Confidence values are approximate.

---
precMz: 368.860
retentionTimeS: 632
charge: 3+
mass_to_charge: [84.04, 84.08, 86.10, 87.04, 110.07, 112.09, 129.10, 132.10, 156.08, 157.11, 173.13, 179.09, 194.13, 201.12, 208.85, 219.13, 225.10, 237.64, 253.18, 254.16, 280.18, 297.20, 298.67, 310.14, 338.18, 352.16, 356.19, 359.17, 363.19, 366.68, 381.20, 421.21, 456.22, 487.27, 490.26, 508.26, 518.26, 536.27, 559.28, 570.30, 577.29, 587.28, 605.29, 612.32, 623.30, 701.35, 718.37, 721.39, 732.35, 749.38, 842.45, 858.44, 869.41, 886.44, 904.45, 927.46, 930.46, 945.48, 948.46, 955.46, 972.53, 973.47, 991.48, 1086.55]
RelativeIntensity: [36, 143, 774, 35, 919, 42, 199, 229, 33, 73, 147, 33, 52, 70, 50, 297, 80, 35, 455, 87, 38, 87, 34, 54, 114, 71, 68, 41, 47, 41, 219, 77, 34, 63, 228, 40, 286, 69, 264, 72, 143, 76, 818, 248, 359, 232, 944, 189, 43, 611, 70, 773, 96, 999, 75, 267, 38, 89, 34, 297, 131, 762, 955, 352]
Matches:
1. RPDSRHHSL, probability 99%
Modifications: none
Chemical formula: C45H73N19O14
Monoisotopic mass: 1103.5584 Da
Explained intensity: 60%
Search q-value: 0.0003
Observed mass: 1103.558 Da
Fragment annotation: 132.10 y1 | 219.13 y2 | 356.19 y3 | 948.46 y8 | 254.16 b2 | 456.22 b4 | 612.32 b5 | 749.38 b6 | 886.44 b7 | 973.47 b8 | 201.12 y2-18 | 338.18 y3-18 | 718.37 y6-18 | 930.46 y8-18 | 352.16 b3-17 | 732.35 b6-17 | 366.68 b6-17^2 | 869.41 b7-17 | 955.46 b8-18 | 721.39 a6 | 858.44 a7 | 945.48 a8 | 363.19 precursor-17^3 | 225.10 internal HS | 359.17 internal DSR | 381.20 internal SRH | 518.26 internal SRHH | 86.10 immonium L/I | 110.07 immonium H | 112.09 immonium R-17

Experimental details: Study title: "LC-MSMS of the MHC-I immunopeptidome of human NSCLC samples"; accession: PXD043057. The sample derives from Homo sapiens. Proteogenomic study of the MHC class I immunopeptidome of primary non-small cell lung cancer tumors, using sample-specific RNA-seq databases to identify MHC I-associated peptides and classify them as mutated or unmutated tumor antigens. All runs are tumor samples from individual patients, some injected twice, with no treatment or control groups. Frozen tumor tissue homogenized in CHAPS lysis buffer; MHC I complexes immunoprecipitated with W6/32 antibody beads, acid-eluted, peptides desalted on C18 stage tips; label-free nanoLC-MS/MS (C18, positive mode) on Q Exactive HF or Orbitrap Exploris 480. Sample conditions: material: lung tumor tissue; clinical group: non-small cell lung carcinoma; extract: MHC class I immunoprecipitation (W6/32), eluted peptides. No protease was used to prepare these peptides.